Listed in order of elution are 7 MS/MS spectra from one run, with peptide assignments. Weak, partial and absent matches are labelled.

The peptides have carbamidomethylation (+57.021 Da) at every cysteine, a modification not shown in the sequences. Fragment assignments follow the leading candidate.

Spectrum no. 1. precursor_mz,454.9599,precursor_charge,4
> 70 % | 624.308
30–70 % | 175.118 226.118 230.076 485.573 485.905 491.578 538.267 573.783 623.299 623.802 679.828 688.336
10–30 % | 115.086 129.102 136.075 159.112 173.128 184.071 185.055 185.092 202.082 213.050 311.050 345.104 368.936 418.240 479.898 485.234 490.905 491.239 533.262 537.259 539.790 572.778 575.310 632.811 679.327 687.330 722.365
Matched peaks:
mz,ion
175.12,y1 +R
418.24,y3 +KD
533.26,y4 +D
538.27,y8++
573.78,y9++ +A
624.31,y10++ +T
688.34,y11++ +Q
491.58,y12+++ +P
368.94,y12++++
230.08,b2 +ND
345.10,b3 +D
679.33,y11-H2O++
679.83,y11-NH3++
213.05,b2-NH3
202.08,a2
226.12,internal-PQ
485.23,internal-PQTAS
Call: NDDPQTASRPW(+15.99)DKDR
ID confidence: 65%
Other candidates: NDDPQTASRP(+15.99)WDKDR, 10%; none of these, 25%
The doubt is over which residue is modified.
Precursor neutral mass: 1815.810 Da

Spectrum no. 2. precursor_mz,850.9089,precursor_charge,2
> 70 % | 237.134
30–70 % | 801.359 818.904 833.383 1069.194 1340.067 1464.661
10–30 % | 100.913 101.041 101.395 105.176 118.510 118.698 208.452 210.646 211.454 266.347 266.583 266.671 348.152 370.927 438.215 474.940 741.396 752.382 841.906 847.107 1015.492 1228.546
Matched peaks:
mz,ion
1015.49,y10
1464.66,y15
801.36,y16++ +H
237.13,b2 +VH
438.22,b5 +GGS
818.90,p-CH4SO++
841.91,p-H2O++
Call: VHGGSFTGPDGVQM(+15.99)APK
ID confidence: 40%
Other candidates: none of these, 60%
Precursor neutral mass: 1699.803 Da

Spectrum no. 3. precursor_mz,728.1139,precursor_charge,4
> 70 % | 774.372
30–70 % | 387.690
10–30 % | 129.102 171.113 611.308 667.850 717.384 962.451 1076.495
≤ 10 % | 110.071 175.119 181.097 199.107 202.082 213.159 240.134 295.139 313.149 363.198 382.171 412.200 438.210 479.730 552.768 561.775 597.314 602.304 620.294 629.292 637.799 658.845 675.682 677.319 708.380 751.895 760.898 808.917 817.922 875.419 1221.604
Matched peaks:
mz,ion
175.12,y1 +R
363.20,y3 +ST
620.29,y5 +QE
677.32,y6 +G
774.37,y7 +P
387.69,y7++
875.42,y8 +T
438.21,y8++
962.45,y9 +S
1076.50,y10 +N
637.80,y12++ +PT
412.20,b7++
561.78,b10++ +IAD
1221.60,b11 +V
611.31,b11++
667.85,b12++ +L
717.38,b13++ +V
760.90,b14++ +S
817.92,b15++ +N
629.29,y12-NH3++
240.13,b2-H2O
552.77,b10-H2O++
602.30,b11-H2O++
658.85,b12-H2O++
708.38,b13-H2O++
751.90,b14-H2O++
808.92,b15-H2O++
171.11,internal-AV
181.10,internal-PT-H2O
199.11,internal-PT
202.08,internal-SN
213.16,internal-VL
295.14,internal-NPT-H2O
313.15,internal-NPT
110.07,Imm-H
Call: EKEAVEHIADVLVSNPTNSTPGQESTR isolated at M+1
ID confidence: 98%
Other candidates: none found
Modified residues: none; Precursor neutral mass: 2908.426 Da (M+1 peak); Stretches of unproven order: E1-H7, I8-D10, P16-T17, Q23-E24, S25-T26

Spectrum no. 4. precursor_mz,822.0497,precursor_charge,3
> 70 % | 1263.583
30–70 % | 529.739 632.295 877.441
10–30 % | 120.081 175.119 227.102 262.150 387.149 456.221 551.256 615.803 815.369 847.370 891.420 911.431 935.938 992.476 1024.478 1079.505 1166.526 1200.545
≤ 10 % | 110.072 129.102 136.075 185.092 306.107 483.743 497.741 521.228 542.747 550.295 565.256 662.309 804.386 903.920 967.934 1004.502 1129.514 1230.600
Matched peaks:
mz,ion
175.12,y1 +R
550.30,y4 +LFD
877.44,y7 +PTE
992.48,y8 +D
1079.51,y9 +S
1166.53,y10 +S
1263.58,y11 +P
632.30,y11++
911.43,b8
456.22,b8++
529.74,b9++ +M(+15.99)
1129.51,b10 +A
565.26,b10++
1200.55,b11 +A
662.31,y5-NH3
967.93,y18-NH3++
521.23,b9-NH3++
185.09,internal-PS
387.15,internal-PSSD
110.07,Imm-H
120.08,Imm-F
Call: FVHQIGDNM(+15.99)AAPSSDPTELFDR isolated at M+1
ID confidence: 90%
Other candidates: none found
Modified residues: oxidation on M9; Precursor neutral mass: 2463.127 Da (M+1 peak); Stretches of unproven order: F1-N8, P16-E18, L19-D21

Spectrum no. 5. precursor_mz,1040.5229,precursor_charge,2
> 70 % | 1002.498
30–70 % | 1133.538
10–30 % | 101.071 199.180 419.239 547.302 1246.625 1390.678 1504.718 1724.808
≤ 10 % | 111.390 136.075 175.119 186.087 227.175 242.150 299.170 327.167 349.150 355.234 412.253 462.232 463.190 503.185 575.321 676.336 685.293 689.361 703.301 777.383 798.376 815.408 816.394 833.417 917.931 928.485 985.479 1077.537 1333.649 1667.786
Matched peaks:
mz,ion
175.12,y1 +R
419.24,y3 +PF
547.30,y4 +Q
676.34,y5 +E
777.38,y6 +T
1002.50,y8 +PQ
1133.54,y9 +M
1246.63,y10 +L
1333.65,y11 +S
1390.68,y12 +G
1504.72,y13 +N
1667.79,y14 +Y
1724.81,y15 +G
227.18,b2 +IL
355.23,b3 +Q
412.25,b4 +G
575.32,b5 +Y
689.36,b6 +N
833.42,b8 +GS
1077.54,b10 +LM
985.48,y8-NH3
917.93,y16-H2O++
815.41,b8-H2O
816.39,b8-NH3
928.49,b9-H2O
199.18,a2
186.09,internal-QG
242.15,internal-LQ
299.17,internal-LQG
327.17,internal-PQT
349.15,internal-QGY
462.23,internal-LQGY
463.19,internal-QGYN
101.07,Imm-Q
136.08,Imm-Y
Call: ILQGYNGSLMPQTEQPFR isolated at M+1
ID confidence: 99%
Other candidates: none found
Modified residues: none; Precursor neutral mass: 2079.031 Da (M+1 peak); Stretches of unproven order: P11-Q12, P16-F17

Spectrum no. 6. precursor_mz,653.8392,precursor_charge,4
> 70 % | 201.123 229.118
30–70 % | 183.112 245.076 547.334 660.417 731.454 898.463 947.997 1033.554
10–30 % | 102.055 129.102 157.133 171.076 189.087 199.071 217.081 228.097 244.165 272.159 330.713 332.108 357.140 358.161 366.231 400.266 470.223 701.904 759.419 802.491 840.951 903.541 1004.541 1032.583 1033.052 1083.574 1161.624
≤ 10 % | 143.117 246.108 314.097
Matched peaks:
mz,ion
244.17,y2 +PK
400.27,y3 +R
547.33,y4 +F
660.42,y5 +L
330.71,y5++
731.45,y6 +A
366.23,y6++
802.49,y7 +A
903.54,y8 +T
1032.58,y9 +E
1161.62,y10 +E
701.90,y12++ +KL
759.42,y13++ +D
840.95,y14++ +Y
898.46,y15++ +D
948.00,y16++ +V
1004.54,y17++ +L
1033.05,y18++ +G
1083.57,y19++ +T
229.12,b2 +LD
358.16,b3 +E
129.10,y1-H2O
201.12,a2
171.08,internal-ST-H2O
189.09,internal-ST
199.07,internal-ES-H2O
217.08,internal-ES
228.10,internal-STG-H2O
245.08,internal-DE
246.11,internal-STG
272.16,internal-TGL
314.10,internal-DES-H2O
332.11,internal-DES
102.06,Imm-E
1033.55,y18++ M+1
Call: LDESTGLVDYDKLEETAALFRPK isolated at M+2
ID confidence: 99%
Other candidates: none found
Modified residues: none; Precursor neutral mass: 2611.328 Da (M+2 peak); Stretches of unproven order: L1-D2, K12-L13, P22-K23

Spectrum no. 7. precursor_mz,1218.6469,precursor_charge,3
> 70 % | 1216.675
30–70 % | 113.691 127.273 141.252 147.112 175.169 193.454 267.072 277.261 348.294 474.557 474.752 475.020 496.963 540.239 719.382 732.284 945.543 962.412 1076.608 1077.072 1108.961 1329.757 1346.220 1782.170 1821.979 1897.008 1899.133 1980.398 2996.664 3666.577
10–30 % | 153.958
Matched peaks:
mz,ion
147.11,y1 +K
719.38,y7
945.54,y9 +II
1216.68,y12 +GDV
1329.76,y13 +L
1076.61,y21++
1346.22,y26++
540.24,internal-PQDQA
Call: DSPTDVLSFPQDQAPGMTPILLLGDVIISLETAAK isolated at M+1
ID confidence: 60%
Other candidates: none of these, 40%
Precursor neutral mass: 3652.919 Da (M+1 peak)

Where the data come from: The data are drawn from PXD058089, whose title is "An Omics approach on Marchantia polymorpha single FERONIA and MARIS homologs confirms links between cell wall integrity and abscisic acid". Sample species: Marchantia polymorpha. Conditions of this sample: run type: fraction series; material: thallus with rhizoids; pooled conditions: Tak-1, Tak-2, Mpfer-1, Mpmri-1; extract: strong cation exchange fractionation; fraction: SCX fraction 8. The proteins were cleaved with trypsin. Instrument: Q Exactive Plus (fragmentation by HCD).